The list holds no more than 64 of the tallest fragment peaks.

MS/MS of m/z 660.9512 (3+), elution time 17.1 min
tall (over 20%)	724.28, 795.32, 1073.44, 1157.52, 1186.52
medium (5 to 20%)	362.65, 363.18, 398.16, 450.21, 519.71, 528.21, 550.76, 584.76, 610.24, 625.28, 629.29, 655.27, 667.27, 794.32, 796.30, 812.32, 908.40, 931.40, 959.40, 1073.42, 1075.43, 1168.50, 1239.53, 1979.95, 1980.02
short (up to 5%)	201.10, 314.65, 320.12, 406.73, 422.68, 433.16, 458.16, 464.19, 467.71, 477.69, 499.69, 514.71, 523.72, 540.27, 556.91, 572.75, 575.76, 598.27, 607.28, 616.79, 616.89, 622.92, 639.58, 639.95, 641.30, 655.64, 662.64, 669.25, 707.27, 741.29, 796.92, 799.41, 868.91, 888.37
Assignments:
* 363.18 = y(3) +GMR
* 450.21 = y(4) +S
* 610.24 = y(5) +C(cam)
* 667.27 = y(6) +G
* 724.28 = y(7) +G
* 362.65 = y(7)++
* 795.32 = y(8) +A
* 398.16 = y(8)++
* 908.40 = y(9) +I
* 741.29 = b(7)
* 812.32 = b(8) +A
* 959.40 = b(9) +F
* 1073.44 = b(10) +N
* 1186.52 = b(11) +I
* 629.29 = b(12)++ +A
* 888.37 = y(17)-NH3++
* 794.32 = b(8)-H2O
* 528.21 = b(10)-H2O++
* 1168.50 = b(11)-H2O
* 584.76 = b(11)-H2O++
* 1239.53 = b(12)-H2O
* 931.40 = a(9)
* 655.27 = precursor-NH3+++
Peptide matches:
* STGGHWDAFNIAGGC(cam)SGMR: very strong, 99%
Elemental formula: C82H121N27O27S2 | Monoisotopic mass: 1979.8367 Da | Error: -2.5 ppm | Backbone bonds with an ion: 10 of 18 | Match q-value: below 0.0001 | Source protein: Eight transmembrane protein EpsH (Amuc_1470, B2UL19)

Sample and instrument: The sample was prepared from Akkermansia muciniphila ATCC BAA-835. Experimental condition: strain: ATCC BAA-835; treatment: monoculture; medium: BHI base medium; material: cell pellet; time: 24 h. Proteins were digested with trypsin. The experiment used timsTOF Pro as its mass spectrometer.